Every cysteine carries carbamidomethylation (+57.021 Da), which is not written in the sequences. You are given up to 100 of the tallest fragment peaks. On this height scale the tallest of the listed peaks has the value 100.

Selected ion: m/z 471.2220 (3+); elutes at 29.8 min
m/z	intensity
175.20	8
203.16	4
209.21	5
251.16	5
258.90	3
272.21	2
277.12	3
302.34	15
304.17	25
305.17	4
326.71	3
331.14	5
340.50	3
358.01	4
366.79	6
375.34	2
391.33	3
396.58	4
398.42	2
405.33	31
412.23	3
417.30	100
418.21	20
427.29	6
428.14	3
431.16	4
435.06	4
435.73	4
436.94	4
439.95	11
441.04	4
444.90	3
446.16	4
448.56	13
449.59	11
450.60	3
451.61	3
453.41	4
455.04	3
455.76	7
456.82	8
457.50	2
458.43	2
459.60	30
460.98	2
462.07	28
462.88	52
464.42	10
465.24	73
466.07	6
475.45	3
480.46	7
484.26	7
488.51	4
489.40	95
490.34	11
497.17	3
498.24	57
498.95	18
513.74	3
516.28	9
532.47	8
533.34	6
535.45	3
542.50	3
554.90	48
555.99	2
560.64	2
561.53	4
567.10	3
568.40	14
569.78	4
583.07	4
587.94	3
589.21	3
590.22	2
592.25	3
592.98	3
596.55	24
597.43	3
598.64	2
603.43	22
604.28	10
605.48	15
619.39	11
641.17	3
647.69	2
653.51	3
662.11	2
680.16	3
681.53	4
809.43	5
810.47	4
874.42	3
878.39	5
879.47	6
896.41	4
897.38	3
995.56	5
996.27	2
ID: AMQSDFESVLER 99%
Mods: none
Theoretical neutral mass: 1410.6449 Da
Precursor error: -0.5 ppm
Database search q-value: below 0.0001
Peak assignments:
175.20 → y1
304.17 → y2
417.30 → y3
516.28 → y4
603.43 → y5
302.34 → y5++
879.47 → y7
605.48 → y10++
203.16 → b2
331.14 → b3
809.43 → b7
405.33 → b7++
896.41 → b8
448.56 → b8++
554.90 → b10++
619.39 → b11++
532.47 → y9-H2O++
596.55 → y10-H2O++
489.40 → b9-H2O++
498.24 → b9++ or y8++
465.24 → parent-H2O+++
604.28 → y5 13C

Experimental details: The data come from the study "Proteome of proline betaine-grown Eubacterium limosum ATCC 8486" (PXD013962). The sample was sourced from Eubacterium limosum. Sample conditions: strain: ATCC 8486; material: cells; medium: defined medium with 50 mM proline betaine; treatment: growth substrate proline betaine. Protein cleavage by trypsin. The instrument used was Orbitrap Fusion. The fragment scans are low resolution (about ±0.5 m/z).